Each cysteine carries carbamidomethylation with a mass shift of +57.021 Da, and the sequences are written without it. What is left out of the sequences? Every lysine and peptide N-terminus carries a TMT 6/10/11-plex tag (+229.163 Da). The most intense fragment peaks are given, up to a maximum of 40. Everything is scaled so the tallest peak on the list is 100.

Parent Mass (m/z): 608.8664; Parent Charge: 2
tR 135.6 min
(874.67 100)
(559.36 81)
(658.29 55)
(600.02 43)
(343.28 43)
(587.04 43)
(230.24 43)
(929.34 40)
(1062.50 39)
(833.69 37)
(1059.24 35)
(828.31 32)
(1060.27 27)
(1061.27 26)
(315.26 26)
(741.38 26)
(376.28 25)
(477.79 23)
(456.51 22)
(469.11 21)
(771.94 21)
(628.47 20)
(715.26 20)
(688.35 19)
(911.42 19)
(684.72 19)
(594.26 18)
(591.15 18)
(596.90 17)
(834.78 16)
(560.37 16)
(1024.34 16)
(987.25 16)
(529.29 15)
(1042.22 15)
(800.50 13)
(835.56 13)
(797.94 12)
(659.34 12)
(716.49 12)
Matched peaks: 315.26 a1, 343.28 b1, 529.29 b2, 559.36 y5, 560.37 y5 M+1, 600.02 p-H2O 2+, 658.29 b3, 659.34 b3 M+1, 688.35 y6, 715.26 b4, 828.31 b5, 874.67 y7, 911.42 b6-H2O, 929.34 b6
Peptide matches:
* IWEGLTLR: 99%
Modified residues: only the fixed ones | Formula: C54[13C]4H94N13[15N]O14 | Matched intensity: 47% | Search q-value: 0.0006 | Taxon: Homo sapiens | Neutral mass: 1215.718 Da | Order not fixed by the main ion series: L7-R8

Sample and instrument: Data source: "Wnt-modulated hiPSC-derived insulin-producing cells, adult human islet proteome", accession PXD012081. The origin of the sample is Homo sapiens. Sample conditions: run type: fraction series; material: hiPSC-derived pancreatic endocrine cells and adult pancreatic islets (mixed in TMT pool); extract: basic pH reversed-phase peptide fraction. Enzyme used for proteolysis: trypsin. Spectra were acquired by CID fragmentation; the instrument was Orbitrap Fusion. The fragment scans are low resolution (about ±0.5 m/z).